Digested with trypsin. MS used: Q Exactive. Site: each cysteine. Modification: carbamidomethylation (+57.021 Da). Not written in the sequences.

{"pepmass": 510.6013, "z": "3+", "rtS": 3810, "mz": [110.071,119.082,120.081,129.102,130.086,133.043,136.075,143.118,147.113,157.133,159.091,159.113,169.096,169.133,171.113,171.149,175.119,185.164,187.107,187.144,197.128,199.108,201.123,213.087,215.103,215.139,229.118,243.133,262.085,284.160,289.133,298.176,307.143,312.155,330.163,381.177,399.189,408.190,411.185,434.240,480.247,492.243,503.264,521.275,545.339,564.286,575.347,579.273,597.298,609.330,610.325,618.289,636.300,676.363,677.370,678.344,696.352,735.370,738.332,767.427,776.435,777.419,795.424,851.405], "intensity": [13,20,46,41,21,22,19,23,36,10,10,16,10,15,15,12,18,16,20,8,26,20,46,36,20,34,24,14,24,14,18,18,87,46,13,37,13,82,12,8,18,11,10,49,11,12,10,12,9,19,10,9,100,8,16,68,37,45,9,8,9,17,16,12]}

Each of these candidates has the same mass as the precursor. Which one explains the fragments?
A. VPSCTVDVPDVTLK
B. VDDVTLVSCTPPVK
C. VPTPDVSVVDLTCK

C fits best.

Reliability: 99%
Peak annotations: {"636.30": "y5", "307.14": "y2", "408.19": "y3", "678.34": "b7-H2O", "521.28": "y4", "312.16": "internal PDV", "201.12": "internal DL-CO", "735.37": "y6", "129.10": "y1-H2O", "696.35": "b7", "147.11": "y1", "213.09": "internal PD", "215.14": "internal LT", "197.13": "b2", "229.12": "internal DL", "262.09": "internal TC", "133.04": "immonium C(cam)", "130.09": "y1-NH3", "215.10": "internal DV", "199.11": "internal PT", "187.11": "internal VS", "289.13": "y2-H2O", "298.18": "b3", "777.42": "b8-H2O", "795.42": "b8", "159.11": "internal VS-CO", "171.11": "internal PT-CO", "169.13": "a2", "330.16": "internal DLT", "399.19": "internal PDVS", "411.19": "internal PTPD", "492.24": "b5-H2O", "503.26": "y4-H2O", "169.10": "internal VS-H2O", "618.29": "y5-H2O", "767.43": "a8", "187.14": "internal LT-CO"}